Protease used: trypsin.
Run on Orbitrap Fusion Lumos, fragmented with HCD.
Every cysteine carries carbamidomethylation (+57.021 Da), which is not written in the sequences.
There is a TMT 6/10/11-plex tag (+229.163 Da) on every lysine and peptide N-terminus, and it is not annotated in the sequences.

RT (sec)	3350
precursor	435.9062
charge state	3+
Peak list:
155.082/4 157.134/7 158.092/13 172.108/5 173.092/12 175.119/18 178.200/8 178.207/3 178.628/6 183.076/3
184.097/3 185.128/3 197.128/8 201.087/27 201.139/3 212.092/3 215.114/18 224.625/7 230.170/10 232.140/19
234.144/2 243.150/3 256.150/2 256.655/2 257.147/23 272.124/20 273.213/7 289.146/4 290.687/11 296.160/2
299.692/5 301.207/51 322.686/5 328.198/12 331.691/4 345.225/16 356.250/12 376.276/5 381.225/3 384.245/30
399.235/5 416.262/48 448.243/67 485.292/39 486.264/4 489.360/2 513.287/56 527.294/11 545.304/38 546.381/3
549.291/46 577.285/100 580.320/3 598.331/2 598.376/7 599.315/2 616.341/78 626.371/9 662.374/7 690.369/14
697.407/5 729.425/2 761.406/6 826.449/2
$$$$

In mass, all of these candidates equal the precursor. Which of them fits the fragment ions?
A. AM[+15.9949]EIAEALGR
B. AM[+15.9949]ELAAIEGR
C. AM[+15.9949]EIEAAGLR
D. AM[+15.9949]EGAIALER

(A)
Ion types: b and y; matched: 12 for A, 10 for B, 9 for C and 5 for D.

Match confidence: high
Fragment ions:
- 175.119: y1
- 232.140: y2
- 345.225: y3
- 416.262: y4
- 545.304: y5
- 616.341: y6
- 729.425: y7
- 301.207: b1
- 448.243: b2
- 577.285: b3
- 690.369: b4
- 761.406: b5
- 158.092: y1-NH3
- 215.114: y2-NH3
- 328.198: y3-NH3
- 399.235: y4-NH3
- 527.294: y5-H2O
- 598.331: y6-H2O
- 599.315: y6-NH3
- 384.245: b2-CH4SO
- 513.287: b3-CH4SO
- 626.371: b4-CH4SO
- 697.407: b5-CH4SO
- 826.449: b6-CH4SO
- 273.213: a1
- 549.291: a3
- 662.374: a4
- 157.134: internal-IA-CO
- 173.092: internal-AE-CO
- 183.076: internal-AE-H2O
- 185.128: internal-IA
- 201.087: internal-AE
- 272.124: internal-AEA
- 230.170: whole tag